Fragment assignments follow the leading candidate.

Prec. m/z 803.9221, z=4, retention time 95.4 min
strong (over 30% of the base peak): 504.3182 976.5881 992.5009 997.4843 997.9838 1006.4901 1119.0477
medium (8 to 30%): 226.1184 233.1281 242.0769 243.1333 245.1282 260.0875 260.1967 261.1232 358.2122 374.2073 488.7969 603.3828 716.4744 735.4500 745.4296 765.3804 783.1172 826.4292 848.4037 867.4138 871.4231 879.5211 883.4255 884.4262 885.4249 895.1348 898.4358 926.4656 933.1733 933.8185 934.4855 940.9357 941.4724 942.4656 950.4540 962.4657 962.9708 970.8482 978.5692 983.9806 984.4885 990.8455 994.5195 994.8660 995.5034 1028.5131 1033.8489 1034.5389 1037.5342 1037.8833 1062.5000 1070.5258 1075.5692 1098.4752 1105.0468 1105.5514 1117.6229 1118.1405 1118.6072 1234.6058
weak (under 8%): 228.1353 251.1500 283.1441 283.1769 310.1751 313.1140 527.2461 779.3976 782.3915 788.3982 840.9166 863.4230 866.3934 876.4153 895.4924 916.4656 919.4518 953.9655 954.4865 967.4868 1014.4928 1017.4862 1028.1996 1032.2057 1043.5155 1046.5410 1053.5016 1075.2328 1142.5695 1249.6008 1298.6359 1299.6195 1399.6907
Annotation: 260.1967: y2 +LK, 504.3182: y4 +PF, 603.3828: y5 +V, 716.4744: y6 +L, 879.5211: y7 +Y, 976.5881: y8 +P, 488.7969: y8^2, 990.8455: y25^3, 1033.8489: y26^3 +E, 243.1333: b2 +IE, 919.4518: b15^2, 962.9708: b16^2 +S, 1006.4901: b17^2 +S, 1119.0477: b19^2 +PQ, 953.9655: b16-18^2, 997.4843: b17-18^2, 997.9838: b17-17^2, 358.2122: internal PFL, 374.2073: internal PYL
Top candidate: IEAEDFTSRLYRELNSSPQPYLVPFLK
Match confidence: 0.90
Could also be: none close
Modified residues: none
Theoretical neutral mass: 3211.6554 Da
Error: +1.2 ppm
Bond coverage: 11 of 26
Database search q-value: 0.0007
Protein: TATA-box binding protein associated factor 4 (Taf4, E9QAP7)
Residues: 590-616
Protein's organism: Mus musculus
Neutral mass: 3211.659 Da
Order not fixed by the main ion series: A3-N15, P18-Q19, P24-F25, L26-K27

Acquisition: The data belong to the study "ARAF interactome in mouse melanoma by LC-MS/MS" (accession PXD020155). Taxonomy: Mus musculus. Recorded for this sample: strain: NRAS-mutated mouse melanoma cells; material: cultured melanoma cells; medium: HAM F-12 with 10% fetal bovine serum; extract: anti-ARAF immunoprecipitation, on-bead tryptic digest. The enzyme used for digestion was trypsin. Recorded with HCD fragmentation (instrument: Q Exactive HF-X).